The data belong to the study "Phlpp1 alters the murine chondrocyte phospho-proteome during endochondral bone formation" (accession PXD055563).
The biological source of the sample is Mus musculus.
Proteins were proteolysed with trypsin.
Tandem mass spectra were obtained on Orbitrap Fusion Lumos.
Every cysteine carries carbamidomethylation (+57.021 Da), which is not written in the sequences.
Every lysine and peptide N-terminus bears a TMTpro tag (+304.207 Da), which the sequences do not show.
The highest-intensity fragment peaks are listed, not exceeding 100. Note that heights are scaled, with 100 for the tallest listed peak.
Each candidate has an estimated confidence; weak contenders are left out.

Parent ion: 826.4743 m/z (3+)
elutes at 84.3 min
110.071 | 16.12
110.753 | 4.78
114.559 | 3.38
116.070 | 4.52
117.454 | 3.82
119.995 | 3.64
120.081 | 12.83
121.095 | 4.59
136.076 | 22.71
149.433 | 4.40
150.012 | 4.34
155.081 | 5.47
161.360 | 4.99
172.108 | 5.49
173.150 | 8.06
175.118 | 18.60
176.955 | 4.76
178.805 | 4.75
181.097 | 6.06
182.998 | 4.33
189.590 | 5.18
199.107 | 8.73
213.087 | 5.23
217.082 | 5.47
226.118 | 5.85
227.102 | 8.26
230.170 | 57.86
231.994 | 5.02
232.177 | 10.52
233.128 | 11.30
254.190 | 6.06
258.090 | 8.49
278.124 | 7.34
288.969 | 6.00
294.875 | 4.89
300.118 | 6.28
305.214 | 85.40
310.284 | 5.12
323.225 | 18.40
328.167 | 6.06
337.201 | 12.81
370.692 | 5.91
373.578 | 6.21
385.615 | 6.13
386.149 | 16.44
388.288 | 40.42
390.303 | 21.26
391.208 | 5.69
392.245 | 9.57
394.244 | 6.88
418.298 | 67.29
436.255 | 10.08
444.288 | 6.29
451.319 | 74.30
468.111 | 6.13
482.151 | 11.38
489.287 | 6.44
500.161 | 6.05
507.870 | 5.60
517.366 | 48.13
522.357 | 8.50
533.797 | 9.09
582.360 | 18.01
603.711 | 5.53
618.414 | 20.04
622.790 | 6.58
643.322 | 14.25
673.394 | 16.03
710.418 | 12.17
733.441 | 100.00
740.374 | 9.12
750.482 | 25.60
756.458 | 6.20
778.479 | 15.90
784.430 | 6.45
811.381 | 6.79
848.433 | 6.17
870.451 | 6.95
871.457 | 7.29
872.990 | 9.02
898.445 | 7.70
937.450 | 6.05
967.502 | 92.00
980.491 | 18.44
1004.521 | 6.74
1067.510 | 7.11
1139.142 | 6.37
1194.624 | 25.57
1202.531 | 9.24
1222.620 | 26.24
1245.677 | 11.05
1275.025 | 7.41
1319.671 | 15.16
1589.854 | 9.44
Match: LVTDPTFKPCQMK
Reliability: 99%
Modified residues: only the fixed ones
Monoisotopic mass: 2476.4004 Da
Backbone bonds with an ion: 9 of 12
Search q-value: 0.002
From protein: Presequence protease, mitochondrial (Pitrm1, Q8K411)
Position in protein: 841-853
Organism: Mus musculus
Measured neutral mass: 2476.401 Da
Peak identities: 120.081 = Imm-F; 305.214 = cleaved tag; 386.149 = int. PCQ; 390.303 = a1; 418.298 = b1; 451.319 = y1; 517.366 = b2; 582.360 = y2; 618.414 = b3; 710.418 = y3; 733.441 = b4; 778.479 = int. PTFK; 870.451 = y4; 871.457 = y4 iso1; 872.990 = y9++; 967.502 = y5